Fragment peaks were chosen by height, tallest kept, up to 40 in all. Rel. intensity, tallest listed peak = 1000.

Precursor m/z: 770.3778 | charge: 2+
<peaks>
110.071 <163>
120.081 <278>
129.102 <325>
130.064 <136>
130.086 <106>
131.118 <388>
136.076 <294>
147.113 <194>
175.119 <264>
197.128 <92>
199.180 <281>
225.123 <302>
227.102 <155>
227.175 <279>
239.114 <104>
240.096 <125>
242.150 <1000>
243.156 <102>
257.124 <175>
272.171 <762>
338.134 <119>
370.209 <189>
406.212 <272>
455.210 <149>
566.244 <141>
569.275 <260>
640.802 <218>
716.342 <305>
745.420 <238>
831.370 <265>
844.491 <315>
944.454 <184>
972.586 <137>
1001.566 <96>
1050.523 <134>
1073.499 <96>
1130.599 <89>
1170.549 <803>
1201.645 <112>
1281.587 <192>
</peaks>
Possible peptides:
#1 IQQPELDFYC(+57.02)VK [near certain, 99%]
Modifications: carbamidomethylation on C10; Monoisotopic mass: 1538.7439 Da; Matched intensity: 59%; Bond coverage: 9 of 11; Species: Mus musculus; Measured neutral mass: 1538.741 Da; Order taken from the database: I1-Q2, C10-V11
Labelled peaks: 147.113 is y1 | 406.212 is y3 | 569.275 is y4 | 716.342 is y5 | 831.370 is y6 | 944.454 is y7 | 1073.499 is y8 | 1170.549 is y9 | 242.150 is b2 | 370.209 is b3 | 129.102 is y1-18 | 130.086 is y1-17 | 1281.587 is y10-17 | 640.802 is y10-18^2+ | 225.123 is b2-17 | 227.102 is PE internal | 257.124 is QQ internal | 455.210 is PELD internal | 120.081 is imm. F | 136.076 is imm. Y

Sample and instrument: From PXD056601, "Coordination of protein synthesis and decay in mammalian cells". Derived from Mus musculus. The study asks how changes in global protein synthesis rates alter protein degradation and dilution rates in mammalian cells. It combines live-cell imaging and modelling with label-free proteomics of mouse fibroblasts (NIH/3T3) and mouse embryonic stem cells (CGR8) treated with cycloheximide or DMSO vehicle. The sample was digested using trypsin. Spectra were acquired by HCD fragmentation; the instrument was Orbitrap Exploris 480.